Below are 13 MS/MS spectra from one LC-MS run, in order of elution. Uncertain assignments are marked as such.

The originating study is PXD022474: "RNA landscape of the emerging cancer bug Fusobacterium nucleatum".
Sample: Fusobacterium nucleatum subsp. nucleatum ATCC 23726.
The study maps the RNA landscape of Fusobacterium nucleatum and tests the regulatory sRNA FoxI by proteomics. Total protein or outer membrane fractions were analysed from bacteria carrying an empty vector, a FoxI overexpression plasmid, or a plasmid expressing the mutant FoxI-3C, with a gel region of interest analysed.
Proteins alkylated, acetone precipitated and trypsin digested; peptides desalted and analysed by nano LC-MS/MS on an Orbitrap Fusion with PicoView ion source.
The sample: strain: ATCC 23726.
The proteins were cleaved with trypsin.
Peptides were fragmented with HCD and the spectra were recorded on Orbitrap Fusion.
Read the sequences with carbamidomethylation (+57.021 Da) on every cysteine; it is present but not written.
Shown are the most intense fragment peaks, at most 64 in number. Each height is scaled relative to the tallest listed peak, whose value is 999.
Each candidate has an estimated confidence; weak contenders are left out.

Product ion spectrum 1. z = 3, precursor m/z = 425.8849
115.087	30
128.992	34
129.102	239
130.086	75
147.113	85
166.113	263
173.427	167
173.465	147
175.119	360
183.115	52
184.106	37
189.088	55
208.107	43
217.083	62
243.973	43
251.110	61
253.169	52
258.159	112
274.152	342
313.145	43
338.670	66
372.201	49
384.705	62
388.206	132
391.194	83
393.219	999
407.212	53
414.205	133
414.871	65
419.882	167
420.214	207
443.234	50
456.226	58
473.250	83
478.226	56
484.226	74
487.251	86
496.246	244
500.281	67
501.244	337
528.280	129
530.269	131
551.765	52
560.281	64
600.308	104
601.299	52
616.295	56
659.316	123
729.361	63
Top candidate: QRSEVESERR
Estimated probability: 0.99
Fragment annotation:
115.087	30	?
128.992	34	?
129.102	239	?
130.086	75	?
147.113	85	?
166.113	263	y2++
173.427	167	?
173.465	147	?
175.119	360	y1
183.115	52	?
184.106	37	?
189.088	55	internal SE-CO
208.107	43	?
217.083	62	internal SE
243.973	43	?
251.110	61	?
253.169	52	?
258.159	112	?
274.152	342	y4++
313.145	43	?
338.670	66	y5++
372.201	49	b3
384.705	62	?
388.206	132	y6++
391.194	83	?
393.219	999	?
407.212	53	?
414.205	133	?
414.871	65	?
419.882	167	parent-H2O+++
420.214	207	parent-NH3+++
443.234	50	y3-NH3
456.226	58	?
473.250	83	a4
478.226	56	?
484.226	74	?
487.251	86	?
496.246	244	y8++
500.281	67	?
501.244	337	b4
528.280	129	?
530.269	131	y4-NH3
551.765	52	?
560.281	64	?
600.308	104	b5
601.299	52	?
616.295	56	?
659.316	123	y5-NH3
729.361	63	b6

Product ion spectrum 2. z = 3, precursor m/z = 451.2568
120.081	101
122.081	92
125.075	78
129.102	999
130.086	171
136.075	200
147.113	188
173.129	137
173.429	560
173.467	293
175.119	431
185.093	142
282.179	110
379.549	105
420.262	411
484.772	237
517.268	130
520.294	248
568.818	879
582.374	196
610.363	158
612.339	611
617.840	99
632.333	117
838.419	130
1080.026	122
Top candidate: KSPALQGNPQRR
Estimated probability: 0.90
Fragment annotation:
120.081	101	?
122.081	92	?
125.075	78	?
129.102	999	?
130.086	171	?
136.075	200	?
147.113	188	?
173.129	137	?
173.429	560	?
173.467	293	?
175.119	431	y1
185.093	142	?
282.179	110	internal PAL
379.549	105	y10+++
420.262	411	?
484.772	237	y8++
517.268	130	?
520.294	248	y9++
568.818	879	y10++
582.374	196	?
610.363	158	?
612.339	611	y11++
617.840	99	?
632.333	117	?
838.419	130	y7-NH3
1080.026	122	?

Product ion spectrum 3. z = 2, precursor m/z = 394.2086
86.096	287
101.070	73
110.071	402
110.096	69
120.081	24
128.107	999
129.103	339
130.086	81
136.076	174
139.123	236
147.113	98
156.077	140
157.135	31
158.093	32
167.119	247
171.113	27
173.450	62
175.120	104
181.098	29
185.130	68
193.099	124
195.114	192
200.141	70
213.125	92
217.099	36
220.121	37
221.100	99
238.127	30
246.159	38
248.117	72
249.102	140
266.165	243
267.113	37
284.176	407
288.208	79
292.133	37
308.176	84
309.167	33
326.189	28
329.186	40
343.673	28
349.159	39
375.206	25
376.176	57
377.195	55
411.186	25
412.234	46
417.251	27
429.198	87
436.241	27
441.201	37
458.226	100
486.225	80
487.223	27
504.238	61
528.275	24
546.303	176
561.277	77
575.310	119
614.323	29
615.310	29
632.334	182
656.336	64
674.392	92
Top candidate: no confident match

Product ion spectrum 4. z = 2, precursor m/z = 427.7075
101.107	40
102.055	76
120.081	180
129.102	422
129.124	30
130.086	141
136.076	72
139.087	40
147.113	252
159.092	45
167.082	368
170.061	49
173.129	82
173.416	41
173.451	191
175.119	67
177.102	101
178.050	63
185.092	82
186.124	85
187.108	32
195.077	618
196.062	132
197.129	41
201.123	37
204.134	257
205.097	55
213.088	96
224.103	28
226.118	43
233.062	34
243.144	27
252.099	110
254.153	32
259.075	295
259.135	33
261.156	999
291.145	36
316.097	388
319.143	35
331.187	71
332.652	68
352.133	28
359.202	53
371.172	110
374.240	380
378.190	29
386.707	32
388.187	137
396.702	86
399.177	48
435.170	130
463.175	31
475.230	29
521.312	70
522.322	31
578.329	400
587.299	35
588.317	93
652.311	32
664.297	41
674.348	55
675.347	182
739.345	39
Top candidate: EM(ox)GFIGGK
Estimated probability: 0.98
Fragment annotation:
101.107	40	imm K
102.055	76	a1
120.081	180	imm F
129.102	422	y1-H2O
129.124	30	?
130.086	141	y1-NH3
136.076	72	?
139.087	40	?
147.113	252	y1
159.092	45	?
167.082	368	?
170.061	49	?
173.129	82	?
173.416	41	?
173.451	191	?
175.119	67	?
177.102	101	internal GF-CO
178.050	63	?
185.092	82	?
186.124	85	y2-H2O
187.108	32	y2-NH3
195.077	618	?
196.062	132	?
197.129	41	?
201.123	37	?
204.134	257	y2
205.097	55	internal GF
213.088	96	b2-CH4SO
224.103	28	?
226.118	43	?
233.062	34	?
243.144	27	y3-H2O
252.099	110	?
254.153	32	?
259.075	295	b2-H2O
259.135	33	?
261.156	999	y3
291.145	36	?
316.097	388	b3-H2O
319.143	35	?
331.187	71	?
332.652	68	?
352.133	28	internal M(ox)GF
359.202	53	?
371.172	110	?
374.240	380	y4
378.190	29	?
386.707	32	?
388.187	137	?
396.702	86	?
399.177	48	?
435.170	130	?
463.175	31	?
475.230	29	?
521.312	70	y5
522.322	31	?
578.329	400	y6
587.299	35	?
588.317	93	?
652.311	32	?
664.297	41	?
674.348	55	?
675.347	182	?
739.345	39	?

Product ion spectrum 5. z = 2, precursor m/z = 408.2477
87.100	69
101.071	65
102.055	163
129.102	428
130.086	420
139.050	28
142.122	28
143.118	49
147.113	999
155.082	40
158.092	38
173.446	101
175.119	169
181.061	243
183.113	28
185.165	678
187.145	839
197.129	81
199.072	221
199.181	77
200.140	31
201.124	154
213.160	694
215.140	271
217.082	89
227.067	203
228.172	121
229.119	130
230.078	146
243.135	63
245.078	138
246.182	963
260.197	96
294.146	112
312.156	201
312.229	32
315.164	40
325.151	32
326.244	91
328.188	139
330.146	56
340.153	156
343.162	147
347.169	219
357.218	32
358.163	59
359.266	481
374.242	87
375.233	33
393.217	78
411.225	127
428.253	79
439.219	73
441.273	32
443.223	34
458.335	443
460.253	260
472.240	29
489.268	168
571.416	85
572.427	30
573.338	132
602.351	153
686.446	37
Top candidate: EDIVIVK
Estimated probability: 0.99
Fragment annotation:
87.100	69	?
101.071	65	?
102.055	163	a1
129.102	428	y1-H2O
130.086	420	y1-NH3
139.050	28	?
142.122	28	?
143.118	49	?
147.113	999	y1
155.082	40	?
158.092	38	?
173.446	101	?
175.119	169	?
181.061	243	?
183.113	28	?
185.165	678	?
187.145	839	?
197.129	81	?
199.072	221	?
199.181	77	?
200.140	31	?
201.124	154	?
213.160	694	?
215.140	271	?
217.082	89	a2
227.067	203	b2-H2O
228.172	121	y2-H2O
229.119	130	?
230.078	146	?
243.135	63	?
245.078	138	b2
246.182	963	y2
260.197	96	?
294.146	112	?
312.156	201	?
312.229	32	internal VIV
315.164	40	?
325.151	32	?
326.244	91	internal IVI
328.188	139	internal DIV
330.146	56	?
340.153	156	b3-H2O
343.162	147	?
347.169	219	?
357.218	32	?
358.163	59	b3
359.266	481	y3
374.242	87	?
375.233	33	?
393.217	78	?
411.225	127	?
428.253	79	?
439.219	73	b4-H2O
441.273	32	internal DIVI
443.223	34	?
458.335	443	y4
460.253	260	?
472.240	29	?
489.268	168	?
571.416	85	y5
572.427	30	?
573.338	132	?
602.351	153	?
686.446	37	y6

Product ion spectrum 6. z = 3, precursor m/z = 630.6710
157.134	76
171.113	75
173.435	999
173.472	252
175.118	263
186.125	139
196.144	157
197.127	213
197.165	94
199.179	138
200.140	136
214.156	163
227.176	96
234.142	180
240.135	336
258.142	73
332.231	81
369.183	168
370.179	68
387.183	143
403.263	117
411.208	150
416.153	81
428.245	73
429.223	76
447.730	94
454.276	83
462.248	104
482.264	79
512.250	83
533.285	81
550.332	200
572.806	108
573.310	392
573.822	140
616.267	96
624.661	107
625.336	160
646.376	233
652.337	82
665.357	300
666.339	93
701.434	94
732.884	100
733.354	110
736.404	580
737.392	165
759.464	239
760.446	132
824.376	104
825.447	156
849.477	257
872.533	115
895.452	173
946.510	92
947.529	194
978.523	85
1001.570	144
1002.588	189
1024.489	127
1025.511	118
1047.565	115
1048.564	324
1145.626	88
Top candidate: QIALKDAGDELADFAGKK
Estimated probability: 0.90
Fragment annotation:
157.134	76	?
171.113	75	?
173.435	999	?
173.472	252	?
175.118	263	?
186.125	139	?
196.144	157	?
197.127	213	?
197.165	94	?
199.179	138	?
200.140	136	?
214.156	163	a2
227.176	96	?
234.142	180	?
240.135	336	?
258.142	73	?
332.231	81	y3
369.183	168	?
370.179	68	?
387.183	143	?
403.263	117	y4
411.208	150	?
416.153	81	?
428.245	73	?
429.223	76	?
447.730	94	b9-H2O++
454.276	83	?
462.248	104	?
482.264	79	?
512.250	83	b10-H2O++
533.285	81	?
550.332	200	y5
572.806	108	?
573.310	392	?
573.822	140	?
616.267	96	?
624.661	107	parent-H2O+++
625.336	160	?
646.376	233	?
652.337	82	?
665.357	300	y6
666.339	93	?
701.434	94	?
732.884	100	y14++
733.354	110	?
736.404	580	y7
737.392	165	?
759.464	239	?
760.446	132	?
824.376	104	?
825.447	156	?
849.477	257	y8
872.533	115	?
895.452	173	b9-NH3
946.510	92	?
947.529	194	?
978.523	85	y9
1001.570	144	?
1002.588	189	?
1024.489	127	b10-NH3
1025.511	118	?
1047.565	115	?
1048.564	324	?
1145.626	88	?

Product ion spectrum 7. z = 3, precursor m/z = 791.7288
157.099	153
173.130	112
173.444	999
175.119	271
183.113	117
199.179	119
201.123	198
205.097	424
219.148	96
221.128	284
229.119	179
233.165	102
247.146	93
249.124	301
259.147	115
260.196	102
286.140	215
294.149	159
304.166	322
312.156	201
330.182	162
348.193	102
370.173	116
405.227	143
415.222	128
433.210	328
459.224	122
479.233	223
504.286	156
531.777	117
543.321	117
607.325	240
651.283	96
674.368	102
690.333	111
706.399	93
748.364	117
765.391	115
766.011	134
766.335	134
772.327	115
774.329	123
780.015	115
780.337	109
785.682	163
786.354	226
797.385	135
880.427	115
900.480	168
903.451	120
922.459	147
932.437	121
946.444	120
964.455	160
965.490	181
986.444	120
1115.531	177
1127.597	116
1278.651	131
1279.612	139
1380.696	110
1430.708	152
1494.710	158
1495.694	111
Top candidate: FGVEVTFVDTSNLEEVKNAM(ox)K
Estimated probability: 0.98
Fragment annotation:
157.099	153	?
173.130	112	?
173.444	999	?
175.119	271	?
183.113	117	?
199.179	119	?
201.123	198	?
205.097	424	b2
219.148	96	?
221.128	284	?
229.119	179	?
233.165	102	?
247.146	93	?
249.124	301	?
259.147	115	?
260.196	102	?
286.140	215	internal GVE
294.149	159	y2
304.166	322	b3
312.156	201	?
330.182	162	internal VTF-H2O
348.193	102	internal VTF
370.173	116	?
405.227	143	?
415.222	128	?
433.210	328	b4
459.224	122	?
479.233	223	y4
504.286	156	?
531.777	117	?
543.321	117	?
607.325	240	y5
651.283	96	?
674.368	102	?
690.333	111	?
706.399	93	y6
748.364	117	?
765.391	115	y14-CH4SO++
766.011	134	?
766.335	134	?
772.327	115	?
774.329	123	?
780.015	115	?
780.337	109	?
785.682	163	?
786.354	226	?
797.385	135	y14++
880.427	115	?
900.480	168	y8-CH4SO
903.451	120	?
922.459	147	?
932.437	121	?
946.444	120	?
964.455	160	?
965.490	181	?
986.444	120	?
1115.531	177	?
1127.597	116	?
1278.651	131	y11
1279.612	139	?
1380.696	110	?
1430.708	152	y13-CH4SO
1494.710	158	y13
1495.694	111	?

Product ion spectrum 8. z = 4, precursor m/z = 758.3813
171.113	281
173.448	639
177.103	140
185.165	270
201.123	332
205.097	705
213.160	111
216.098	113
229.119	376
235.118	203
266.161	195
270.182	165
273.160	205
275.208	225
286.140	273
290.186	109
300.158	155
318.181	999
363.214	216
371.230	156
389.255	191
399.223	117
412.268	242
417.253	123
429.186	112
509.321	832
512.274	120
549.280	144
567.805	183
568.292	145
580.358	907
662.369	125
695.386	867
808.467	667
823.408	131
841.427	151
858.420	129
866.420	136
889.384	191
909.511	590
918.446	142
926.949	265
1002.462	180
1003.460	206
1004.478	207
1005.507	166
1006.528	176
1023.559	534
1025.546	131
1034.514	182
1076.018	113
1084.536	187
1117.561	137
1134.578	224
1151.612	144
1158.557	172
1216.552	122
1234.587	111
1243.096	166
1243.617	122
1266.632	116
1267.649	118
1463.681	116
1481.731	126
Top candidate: FGIVEGLM(ox)TTIHAYTNDQNTLDAPHKK
Estimated probability: 0.99
Fragment annotation:
171.113	281	internal GI
173.448	639	?
177.103	140	a2
185.165	270	internal IV-CO
201.123	332	internal VE-CO
205.097	705	b2
213.160	111	internal IV
216.098	113	internal TN
229.119	376	internal VE
235.118	203	internal PH
266.161	195	internal HK
270.182	165	internal GIV
273.160	205	?
275.208	225	y2
286.140	273	internal VEG
290.186	109	a3
300.158	155	internal EGL
318.181	999	b3
363.214	216	internal PHK
371.230	156	?
389.255	191	a4
399.223	117	internal GIVE
412.268	242	y3
417.253	123	b4
429.186	112	?
509.321	832	y4
512.274	120	?
549.280	144	?
567.805	183	y10-NH3++
568.292	145	?
580.358	907	y5
662.369	125	?
695.386	867	y6
808.467	667	y7
823.408	131	?
841.427	151	?
858.420	129	y15++
866.420	136	?
889.384	191	?
909.511	590	y8
918.446	142	y16-NH3++
926.949	265	y16++
1002.462	180	?
1003.460	206	?
1004.478	207	b18++
1005.507	166	?
1006.528	176	y9-NH3
1023.559	534	y9
1025.546	131	?
1034.514	182	?
1076.018	113	y19-NH3++
1084.536	187	y19++
1117.561	137	?
1134.578	224	y10-NH3
1151.612	144	y10
1158.557	172	?
1216.552	122	?
1234.587	111	y22-NH3++
1243.096	166	y22++
1243.617	122	?
1266.632	116	y11
1267.649	118	?
1463.681	116	?
1481.731	126	y13

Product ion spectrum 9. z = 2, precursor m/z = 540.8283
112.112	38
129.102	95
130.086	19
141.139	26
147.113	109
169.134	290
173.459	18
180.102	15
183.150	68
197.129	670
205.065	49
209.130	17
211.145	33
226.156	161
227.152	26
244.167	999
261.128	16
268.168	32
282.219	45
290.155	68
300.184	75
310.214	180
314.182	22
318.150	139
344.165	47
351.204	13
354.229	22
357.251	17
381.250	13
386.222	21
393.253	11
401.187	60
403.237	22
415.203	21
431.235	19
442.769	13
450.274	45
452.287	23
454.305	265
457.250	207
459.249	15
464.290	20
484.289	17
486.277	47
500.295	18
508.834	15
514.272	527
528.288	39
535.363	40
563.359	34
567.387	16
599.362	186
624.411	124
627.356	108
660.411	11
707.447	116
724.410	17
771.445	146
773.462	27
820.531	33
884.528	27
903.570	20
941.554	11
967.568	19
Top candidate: unidentified

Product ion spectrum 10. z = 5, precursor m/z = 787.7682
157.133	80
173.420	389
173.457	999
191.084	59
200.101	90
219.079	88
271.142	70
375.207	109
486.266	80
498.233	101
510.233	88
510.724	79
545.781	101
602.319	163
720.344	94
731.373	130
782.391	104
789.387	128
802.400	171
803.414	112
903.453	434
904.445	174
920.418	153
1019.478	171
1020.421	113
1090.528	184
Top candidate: none found

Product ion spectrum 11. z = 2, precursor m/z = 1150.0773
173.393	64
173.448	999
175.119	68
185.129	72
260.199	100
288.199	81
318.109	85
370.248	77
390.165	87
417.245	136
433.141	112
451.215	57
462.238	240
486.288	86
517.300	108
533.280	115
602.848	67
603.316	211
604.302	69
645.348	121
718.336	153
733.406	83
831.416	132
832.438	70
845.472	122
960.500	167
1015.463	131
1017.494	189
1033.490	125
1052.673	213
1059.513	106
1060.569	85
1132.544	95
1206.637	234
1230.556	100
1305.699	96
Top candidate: LATDSYTNQVFVDLSQEQIK
Estimated probability: 0.90
Fragment annotation:
173.393	64	?
173.448	999	?
175.119	68	?
185.129	72	b2
260.199	100	y2
288.199	81	?
318.109	85	?
370.248	77	y3-H2O
390.165	87	?
417.245	136	?
433.141	112	?
451.215	57	?
462.238	240	?
486.288	86	?
517.300	108	y4
533.280	115	?
602.848	67	?
603.316	211	?
604.302	69	?
645.348	121	y5
718.336	153	?
733.406	83	?
831.416	132	?
832.438	70	?
845.472	122	y7
960.500	167	y8
1015.463	131	?
1017.494	189	?
1033.490	125	?
1052.673	213	?
1059.513	106	?
1060.569	85	?
1132.544	95	?
1206.637	234	y10
1230.556	100	?
1305.699	96	y11

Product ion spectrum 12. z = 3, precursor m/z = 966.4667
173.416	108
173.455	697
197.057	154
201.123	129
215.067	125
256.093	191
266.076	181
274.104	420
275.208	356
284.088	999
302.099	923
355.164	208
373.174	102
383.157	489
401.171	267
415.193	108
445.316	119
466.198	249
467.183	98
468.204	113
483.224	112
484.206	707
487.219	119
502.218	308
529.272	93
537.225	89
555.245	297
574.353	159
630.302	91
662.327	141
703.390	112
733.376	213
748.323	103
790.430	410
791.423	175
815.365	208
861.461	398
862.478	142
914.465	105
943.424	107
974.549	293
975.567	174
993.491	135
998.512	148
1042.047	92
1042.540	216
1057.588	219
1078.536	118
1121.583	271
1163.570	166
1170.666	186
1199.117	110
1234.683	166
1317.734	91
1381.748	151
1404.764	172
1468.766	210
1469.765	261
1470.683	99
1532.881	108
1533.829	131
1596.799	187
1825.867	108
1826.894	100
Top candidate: not identified

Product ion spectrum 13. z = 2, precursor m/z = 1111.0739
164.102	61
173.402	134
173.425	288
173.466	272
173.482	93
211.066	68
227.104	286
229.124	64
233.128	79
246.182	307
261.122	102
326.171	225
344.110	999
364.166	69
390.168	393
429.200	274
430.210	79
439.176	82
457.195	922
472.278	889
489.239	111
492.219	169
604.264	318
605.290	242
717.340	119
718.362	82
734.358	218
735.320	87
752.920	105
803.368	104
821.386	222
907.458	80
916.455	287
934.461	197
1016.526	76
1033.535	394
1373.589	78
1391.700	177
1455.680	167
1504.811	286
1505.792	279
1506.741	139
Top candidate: no reliable match